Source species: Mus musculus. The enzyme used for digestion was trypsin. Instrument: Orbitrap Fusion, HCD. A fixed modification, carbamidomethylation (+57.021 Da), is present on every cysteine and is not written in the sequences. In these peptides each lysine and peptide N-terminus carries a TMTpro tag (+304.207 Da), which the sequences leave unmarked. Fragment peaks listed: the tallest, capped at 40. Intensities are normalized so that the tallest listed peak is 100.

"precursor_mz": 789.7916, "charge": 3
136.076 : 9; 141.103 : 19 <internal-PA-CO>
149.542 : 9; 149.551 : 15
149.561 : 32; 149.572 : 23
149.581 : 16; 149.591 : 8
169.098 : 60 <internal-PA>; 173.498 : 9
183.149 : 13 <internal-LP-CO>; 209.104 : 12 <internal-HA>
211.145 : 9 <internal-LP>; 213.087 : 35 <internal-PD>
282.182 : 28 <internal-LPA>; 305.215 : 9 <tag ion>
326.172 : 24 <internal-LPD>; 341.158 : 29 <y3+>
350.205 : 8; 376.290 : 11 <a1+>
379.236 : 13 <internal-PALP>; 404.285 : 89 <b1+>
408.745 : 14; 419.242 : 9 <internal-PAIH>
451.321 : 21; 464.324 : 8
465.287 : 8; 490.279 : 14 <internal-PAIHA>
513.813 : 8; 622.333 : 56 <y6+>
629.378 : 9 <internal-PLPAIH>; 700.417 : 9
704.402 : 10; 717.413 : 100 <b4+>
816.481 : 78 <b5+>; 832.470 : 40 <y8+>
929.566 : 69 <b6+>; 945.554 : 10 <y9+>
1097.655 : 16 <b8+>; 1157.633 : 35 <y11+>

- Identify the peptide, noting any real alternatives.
  VPTDVLPALPDIPLPAIHAN (confidence 99%)